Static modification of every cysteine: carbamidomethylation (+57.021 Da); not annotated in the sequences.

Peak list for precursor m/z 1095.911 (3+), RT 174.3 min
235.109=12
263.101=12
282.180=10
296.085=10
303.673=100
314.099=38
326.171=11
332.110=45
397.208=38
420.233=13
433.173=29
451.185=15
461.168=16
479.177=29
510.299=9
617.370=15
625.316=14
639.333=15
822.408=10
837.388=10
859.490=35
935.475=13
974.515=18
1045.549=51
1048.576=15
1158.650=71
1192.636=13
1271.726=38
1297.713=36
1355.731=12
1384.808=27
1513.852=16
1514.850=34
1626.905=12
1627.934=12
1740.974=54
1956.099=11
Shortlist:
1) ESDFVDPIADIETINLELILADLESINKR | high
Mods: none | Chemical formula: C145H237N35O51 | Calculated mass: 3284.7028 Da | Share of listed intensity explained: 61% | Bond coverage: 12 of 28 | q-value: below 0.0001 | From protein: Ribosome-binding ATPase YchF (ychF, A0AAX1K1Y5) | Residues: 119-147 | Protein's organism: Streptococcus mutans | Residues the ladder does not order: E1-D3, V5-I14, L23-E24, S25-R29
Annotation: 235.109 (int(DF-CO)), 263.101 (int(DF)), 282.180 (int(PIA)), 314.099 (b3-H2O), 326.171 (int(DPI)), 332.110 (b3), 397.208 (int(DPIA)), 461.168 (b4-H2O), 479.177 (b4), 617.370 (y5), 639.333 (int(PIADIE)), 859.490 (y7), 974.515 (y8), 1045.549 (y9), 1158.650 (y10), 1271.726 (y11), 1384.808 (y12), 1513.852 (y13), 1626.905 (y14), 1740.974 (y15)

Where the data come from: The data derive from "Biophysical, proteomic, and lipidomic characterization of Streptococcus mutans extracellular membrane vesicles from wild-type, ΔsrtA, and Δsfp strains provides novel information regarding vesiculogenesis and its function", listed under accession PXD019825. Organism(s): Streptococcus mutans serotype C. Conditions of this sample: material: cytoplasmic membrane; medium: Terleckyj defined medium; genotype: wild type. For digestion, trypsin was used. Spectrometer: Q Exactive HF.